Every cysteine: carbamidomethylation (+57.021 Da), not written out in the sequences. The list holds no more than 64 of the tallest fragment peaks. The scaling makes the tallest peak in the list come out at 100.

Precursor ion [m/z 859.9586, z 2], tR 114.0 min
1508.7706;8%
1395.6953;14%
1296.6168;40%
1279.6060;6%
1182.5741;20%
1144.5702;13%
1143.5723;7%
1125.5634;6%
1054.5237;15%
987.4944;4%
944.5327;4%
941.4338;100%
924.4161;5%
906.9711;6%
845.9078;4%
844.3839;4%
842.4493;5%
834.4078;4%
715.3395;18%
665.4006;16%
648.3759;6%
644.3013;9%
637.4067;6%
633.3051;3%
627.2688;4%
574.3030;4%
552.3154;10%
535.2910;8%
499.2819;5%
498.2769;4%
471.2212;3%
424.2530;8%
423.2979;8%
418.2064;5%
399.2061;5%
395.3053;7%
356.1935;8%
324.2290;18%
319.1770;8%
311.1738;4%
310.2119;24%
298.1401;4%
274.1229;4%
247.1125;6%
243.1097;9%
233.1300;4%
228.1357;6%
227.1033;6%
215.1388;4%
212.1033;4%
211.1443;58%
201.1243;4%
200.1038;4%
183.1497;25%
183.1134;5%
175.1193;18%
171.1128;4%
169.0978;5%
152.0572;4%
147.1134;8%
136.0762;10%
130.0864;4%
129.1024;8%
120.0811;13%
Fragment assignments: 169.0978 [int(AP)], 175.1193 [y1], 183.1497 [a2], 211.1443 [b2], 227.1033 [int(PE)], 243.1097 [int(NGA)], 298.1401 [int(PEA)], 310.2119 [int(PLV)], 324.2290 [b3], 356.1935 [int(NGAI)], 395.3053 [a4], 418.2064 [y3], 423.2979 [b4], 471.2212 [y8 2+], 552.3154 [int(PLVNGA)], 627.2688 [y5-NH3], 637.4067 [a7], 644.3013 [y5], 648.3759 [b7-NH3], 665.4006 [b7], 715.3395 [y6], 844.3839 [y7], 924.4161 [y8-NH3], 941.4338 [y8], 1054.5237 [y9], 1125.5634 [y10], 1182.5741 [y11], 1279.6060 [y12-NH3], 1296.6168 [y12], 1395.6953 [y13], 1508.7706 [y14]
Call: IPLVNGAIPEAPENER (prob. 99%)
Taxon: Caenorhabditis elegans; Stretches of unproven order: I1-P2, P12-E13, N14-E15

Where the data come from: The study's record names Caenorhabditis elegans and Homo sapiens. Proteolytic enzyme: trypsin. Mass spectrometer: Q Exactive HF. Fragmentation method: HCD.